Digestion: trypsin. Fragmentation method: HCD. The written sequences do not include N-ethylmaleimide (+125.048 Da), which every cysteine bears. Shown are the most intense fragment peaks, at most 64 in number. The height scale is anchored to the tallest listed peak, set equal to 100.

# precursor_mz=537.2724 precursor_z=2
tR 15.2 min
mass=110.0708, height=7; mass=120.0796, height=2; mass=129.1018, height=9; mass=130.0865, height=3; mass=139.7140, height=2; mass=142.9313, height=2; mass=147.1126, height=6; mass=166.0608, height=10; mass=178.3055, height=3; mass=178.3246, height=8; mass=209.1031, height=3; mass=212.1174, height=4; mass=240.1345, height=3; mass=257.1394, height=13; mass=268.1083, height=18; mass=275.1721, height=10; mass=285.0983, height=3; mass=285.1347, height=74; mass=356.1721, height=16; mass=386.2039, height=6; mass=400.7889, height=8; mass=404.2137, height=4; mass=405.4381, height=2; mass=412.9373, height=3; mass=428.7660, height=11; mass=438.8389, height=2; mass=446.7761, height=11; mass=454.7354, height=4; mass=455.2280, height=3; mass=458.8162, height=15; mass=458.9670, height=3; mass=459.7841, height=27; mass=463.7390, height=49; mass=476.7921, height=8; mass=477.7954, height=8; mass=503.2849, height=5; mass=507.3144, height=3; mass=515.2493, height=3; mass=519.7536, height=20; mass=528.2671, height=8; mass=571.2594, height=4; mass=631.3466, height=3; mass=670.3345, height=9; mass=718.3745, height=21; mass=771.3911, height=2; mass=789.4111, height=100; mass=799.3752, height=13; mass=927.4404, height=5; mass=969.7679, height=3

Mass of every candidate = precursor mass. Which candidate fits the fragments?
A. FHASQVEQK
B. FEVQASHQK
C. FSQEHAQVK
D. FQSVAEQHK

Candidate A: FHASQVEQK. How many b and y ions match? 14 for A, 5 for B, 3 for C and 3 for D.

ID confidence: 99%
Assignments:
- y1, 147.1126
- y2, 275.1721
- y3, 404.2137
- y4, 503.2849
- y5, 631.3466
- y6, 718.3745
- y7, 789.4111
- y8^2, 463.7390
- b2, 285.1347
- b3, 356.1721
- b5, 571.2594
- b6, 670.3345
- b7, 799.3752
- b8, 927.4404
- y1-18, 129.1018
- y1-17, 130.0865
- y3-18, 386.2039
- y7-18, 771.3911
- y8-18^2, 454.7354
- y8-17^2, 455.2280
- a2, 257.1394
- parent-18^2, 528.2671
- int. HA, 209.1031
- immonium H, 110.0708
- immonium F, 120.0796